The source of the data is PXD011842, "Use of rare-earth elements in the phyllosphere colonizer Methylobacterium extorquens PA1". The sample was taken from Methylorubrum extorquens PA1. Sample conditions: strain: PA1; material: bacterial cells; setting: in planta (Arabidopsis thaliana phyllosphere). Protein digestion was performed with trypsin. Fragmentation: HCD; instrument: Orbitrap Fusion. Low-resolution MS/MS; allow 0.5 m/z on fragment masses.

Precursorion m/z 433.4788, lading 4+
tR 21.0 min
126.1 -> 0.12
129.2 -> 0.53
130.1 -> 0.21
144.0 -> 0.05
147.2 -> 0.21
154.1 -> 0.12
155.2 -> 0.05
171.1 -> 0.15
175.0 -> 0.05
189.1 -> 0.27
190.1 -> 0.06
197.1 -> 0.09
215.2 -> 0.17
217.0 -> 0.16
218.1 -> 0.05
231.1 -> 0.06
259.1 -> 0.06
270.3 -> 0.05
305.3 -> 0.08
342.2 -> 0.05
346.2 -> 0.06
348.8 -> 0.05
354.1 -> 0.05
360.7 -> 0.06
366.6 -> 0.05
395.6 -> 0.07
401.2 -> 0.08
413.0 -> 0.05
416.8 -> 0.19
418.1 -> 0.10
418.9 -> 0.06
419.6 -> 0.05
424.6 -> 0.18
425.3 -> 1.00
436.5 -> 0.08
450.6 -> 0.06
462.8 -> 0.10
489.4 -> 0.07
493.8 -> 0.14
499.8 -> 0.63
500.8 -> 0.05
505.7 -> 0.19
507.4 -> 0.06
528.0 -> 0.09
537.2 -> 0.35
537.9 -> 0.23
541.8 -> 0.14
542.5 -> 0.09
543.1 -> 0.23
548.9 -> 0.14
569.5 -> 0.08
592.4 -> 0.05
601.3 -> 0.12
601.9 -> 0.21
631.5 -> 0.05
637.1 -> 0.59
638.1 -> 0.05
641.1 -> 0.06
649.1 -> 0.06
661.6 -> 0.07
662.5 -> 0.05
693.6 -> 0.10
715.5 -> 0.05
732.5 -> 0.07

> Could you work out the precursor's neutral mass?
1729.886 Da, obtained as 4 × (m/z − 1.00728).

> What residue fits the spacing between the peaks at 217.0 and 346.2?
Taking the difference yields 129.2, in agreement with glutamate (E), residue mass 129.0.

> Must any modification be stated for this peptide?
No, there is none to report.

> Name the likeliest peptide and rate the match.
SEEIAKSDRPELASAK, 0.99

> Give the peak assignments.
y1-H2O 129.2 | y1 147.2 | b2 217.0 | y3 305.3 | b3 346.2 | y12+++ 425.3 | y8++ 436.5 | y13+++ 462.8 | y5 489.4 | y9++ 493.8 | b9-H2O++ or y14-H2O+++ 499.8 | y14+++ or b14+++ 505.7 | y10++ 537.2 | y11++ or y6-NH3 601.3 | y12++ 637.1 | y13++ 693.6 | y7 715.5

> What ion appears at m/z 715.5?
At m/z 715.5: y7, corresponding to the last 7 residues (PELASAK), charge 1+.